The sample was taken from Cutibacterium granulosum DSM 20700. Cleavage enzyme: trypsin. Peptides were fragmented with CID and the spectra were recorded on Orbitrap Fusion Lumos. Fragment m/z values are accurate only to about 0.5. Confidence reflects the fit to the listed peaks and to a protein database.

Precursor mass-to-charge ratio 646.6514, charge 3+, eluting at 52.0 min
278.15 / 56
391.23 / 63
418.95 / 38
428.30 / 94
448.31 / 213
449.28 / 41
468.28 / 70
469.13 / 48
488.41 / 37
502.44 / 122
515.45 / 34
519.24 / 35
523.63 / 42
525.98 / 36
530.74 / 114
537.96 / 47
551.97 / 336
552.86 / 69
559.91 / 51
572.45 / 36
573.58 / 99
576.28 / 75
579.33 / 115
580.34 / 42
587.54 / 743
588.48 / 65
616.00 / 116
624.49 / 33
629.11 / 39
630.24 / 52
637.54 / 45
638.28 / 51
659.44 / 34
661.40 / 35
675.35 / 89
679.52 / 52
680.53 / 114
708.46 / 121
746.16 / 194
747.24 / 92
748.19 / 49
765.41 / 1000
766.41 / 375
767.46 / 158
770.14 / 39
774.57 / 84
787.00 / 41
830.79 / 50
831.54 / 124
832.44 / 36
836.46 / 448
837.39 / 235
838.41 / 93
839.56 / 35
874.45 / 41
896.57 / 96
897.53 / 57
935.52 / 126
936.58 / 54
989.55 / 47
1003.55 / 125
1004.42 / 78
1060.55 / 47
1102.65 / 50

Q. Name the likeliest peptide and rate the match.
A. ADKIPADYEVAGEMGLMK - 99%

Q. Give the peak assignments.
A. y2+ 278.15, y3+ 391.23, b4+ 428.30, y4+ 448.31, y4+ isotope 449.28, y9++ 468.28, b9++ 502.44, b10++ 551.97, y5+ 579.33, y5+ isotope 580.34, b11++ 587.54, b12++ 616.00, b13++ 680.53, y6+ 708.46, b14++ 746.16, y7+ 765.41, y7+ isotope 766.41, b15++ 774.57, y8+ 836.46, y8+ isotope 837.39, b8+ 874.45, b17++ 896.57, y9+ 935.52, y9+ isotope 936.58, b9+ 1003.55, b9+ isotope 1004.42, b10+ 1102.65

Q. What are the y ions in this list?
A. y2, y3, y4, y5, y6, y7, y8 and y9.